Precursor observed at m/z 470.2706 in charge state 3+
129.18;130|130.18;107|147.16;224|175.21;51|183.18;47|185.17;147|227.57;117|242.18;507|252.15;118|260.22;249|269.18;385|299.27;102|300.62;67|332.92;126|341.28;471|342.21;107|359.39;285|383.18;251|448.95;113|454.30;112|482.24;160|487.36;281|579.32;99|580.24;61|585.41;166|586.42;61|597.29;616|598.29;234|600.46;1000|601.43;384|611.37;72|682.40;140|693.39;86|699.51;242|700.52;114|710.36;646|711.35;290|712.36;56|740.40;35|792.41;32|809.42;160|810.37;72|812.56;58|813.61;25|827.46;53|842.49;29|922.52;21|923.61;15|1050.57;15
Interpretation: MHNVDLVLQVLK [99%]
Modified residues: none
Formula: C63H109N17O17S
Cleavages seen: 10 of 11
Protein: Abnormal spindle-like microcephaly-associated protein homolog (Aspm, Q8CJ27)
Residues: 974-985
Species: Mus musculus
Measured neutral mass: 1407.790 Da
Residues whose order the peaks leave open: M1-H2
Interpreted peaks:
129.18;130 = y1-H2O|130.18;107 = ?|147.16;224 = y1|175.21;51 = ?|183.18;47 = ?|185.17;147 = ?|227.57;117 = ?|242.18;507 = ?|252.15;118 = b2-NH3|260.22;249 = y2|269.18;385 = b2|299.27;102 = b5^2+|300.62;67 = y5^2+|332.92;126 = ?|341.28;471 = y3-H2O|342.21;107 = ?|359.39;285 = y3|383.18;251 = b3|448.95;113 = ?|454.30;112 = a4|482.24;160 = b4|487.36;281 = y4|579.32;99 = b5-H2O|580.24;61 = ?|585.41;166 = ?|586.42;61 = ?|597.29;616 = b5|598.29;234 = b5 M+1|600.46;1000 = y5|601.43;384 = y5 M+1|611.37;72 = ?|682.40;140 = a6 or y6-NH3|693.39;86 = ?|699.51;242 = y6|700.52;114 = y6 M+1|710.36;646 = b6|711.35;290 = b6 M+1|712.36;56 = ?|740.40;35 = ?|792.41;32 = b7-NH3|809.42;160 = b7|810.37;72 = b7 M+1|812.56;58 = y7|813.61;25 = y7 M+1|827.46;53 = ?|842.49;29 = ?|922.52;21 = b8|923.61;15 = b8 M+1|1050.57;15 = b9

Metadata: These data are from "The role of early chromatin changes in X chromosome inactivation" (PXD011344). The sample was obtained from Mus musculus. Conditions of this sample: strain: TX1072 female embryonic stem cell line or derived clone; material: embryonic stem cell nuclear extract; extract: anti-FLAG immunoprecipitation, on-bead digest. Enzymatic digestion was performed using trypsin. Measured on Orbitrap Fusion (HCD). Fragment masses are of low resolution, good to about 0.5 m/z.